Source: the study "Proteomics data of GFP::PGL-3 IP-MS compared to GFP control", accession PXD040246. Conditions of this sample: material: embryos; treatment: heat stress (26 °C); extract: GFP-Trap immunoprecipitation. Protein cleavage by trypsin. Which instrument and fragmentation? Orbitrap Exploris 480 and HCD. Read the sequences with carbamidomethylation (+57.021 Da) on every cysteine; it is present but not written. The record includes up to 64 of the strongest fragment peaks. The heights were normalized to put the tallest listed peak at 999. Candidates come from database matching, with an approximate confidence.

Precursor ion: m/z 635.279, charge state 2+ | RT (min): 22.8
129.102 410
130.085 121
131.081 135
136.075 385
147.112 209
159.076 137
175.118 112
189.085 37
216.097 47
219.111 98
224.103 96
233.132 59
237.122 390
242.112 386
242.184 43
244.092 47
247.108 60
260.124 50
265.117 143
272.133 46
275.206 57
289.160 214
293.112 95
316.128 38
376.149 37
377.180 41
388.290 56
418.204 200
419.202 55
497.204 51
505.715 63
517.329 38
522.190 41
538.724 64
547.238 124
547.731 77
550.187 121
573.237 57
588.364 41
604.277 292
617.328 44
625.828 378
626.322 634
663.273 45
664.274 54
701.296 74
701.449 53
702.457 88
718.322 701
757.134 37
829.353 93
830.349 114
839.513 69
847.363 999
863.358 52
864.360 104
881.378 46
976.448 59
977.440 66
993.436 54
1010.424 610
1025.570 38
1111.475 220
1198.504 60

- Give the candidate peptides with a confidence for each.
  ASTYENWENR
Reliability: 0.99

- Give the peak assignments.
  a2: 131.081
immonium Y: 136.075
b2: 159.076
y1: 175.118
int ST: 189.085
int EN-CO: 216.097
int TY-CO: 237.122
b3-H2O: 242.112
int EN: 244.092
int TY-H2O: 247.108
b3: 260.124
int TY: 265.117
y2-NH3: 272.133
y2: 289.160
int YE: 293.112
int WE: 316.128
y3: 418.204
y7-NH3++: 497.204
y7++: 505.715
y8-H2O++: 547.238
y8-NH3++: 547.731
y4: 604.277
y5-NH3: 701.296
y5: 718.322
y6-H2O: 829.353
y6-NH3: 830.349
y6: 847.363
y7: 1010.424
y8: 1111.475
y9: 1198.504

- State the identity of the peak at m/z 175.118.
  The m/z 175.118 peak is y1, meaning the last residue (R), charge 1+.